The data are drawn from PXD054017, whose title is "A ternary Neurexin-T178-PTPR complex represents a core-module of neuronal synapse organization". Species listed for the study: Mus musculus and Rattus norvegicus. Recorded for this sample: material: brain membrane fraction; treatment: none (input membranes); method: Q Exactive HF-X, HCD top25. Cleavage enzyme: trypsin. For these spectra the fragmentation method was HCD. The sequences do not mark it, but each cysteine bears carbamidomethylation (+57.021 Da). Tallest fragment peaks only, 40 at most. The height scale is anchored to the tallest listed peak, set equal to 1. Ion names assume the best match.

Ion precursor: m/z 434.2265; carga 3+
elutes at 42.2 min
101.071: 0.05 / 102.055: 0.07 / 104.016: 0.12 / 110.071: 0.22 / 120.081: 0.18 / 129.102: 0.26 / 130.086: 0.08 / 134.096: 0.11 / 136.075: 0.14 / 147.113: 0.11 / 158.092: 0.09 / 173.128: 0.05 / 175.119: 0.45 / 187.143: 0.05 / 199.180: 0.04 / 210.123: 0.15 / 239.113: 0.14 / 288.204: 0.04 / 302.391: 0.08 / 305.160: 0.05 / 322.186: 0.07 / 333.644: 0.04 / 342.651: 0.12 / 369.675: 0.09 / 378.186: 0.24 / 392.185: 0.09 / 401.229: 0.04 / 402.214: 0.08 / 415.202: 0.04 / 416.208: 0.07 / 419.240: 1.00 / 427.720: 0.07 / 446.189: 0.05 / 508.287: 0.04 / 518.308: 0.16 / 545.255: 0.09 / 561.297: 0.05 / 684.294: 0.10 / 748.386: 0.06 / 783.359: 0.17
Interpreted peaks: 175.119 [y1] | 322.186 [y2] | 419.240 [y3] | 210.123 [y3++] | 518.308 [y4] | 239.113 [b2] | 684.294 [b6] | 342.651 [b6++] | 783.359 [b7] | 392.185 [b7++] | 158.092 [y1-NH3] | 305.160 [y2-NH3] | 401.229 [y3-H2O] | 402.214 [y3-NH3] | 333.644 [b6-H2O++] | 446.189 [internal KDSD] | 110.071 [Imm-H] | 120.081 [Imm-F]
Matches: {"THKDSDVVPFR": "99%"}
Matched intensity: 62%
Bonds covered: 6 of 10
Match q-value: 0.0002
Measured neutral mass: 1299.658 Da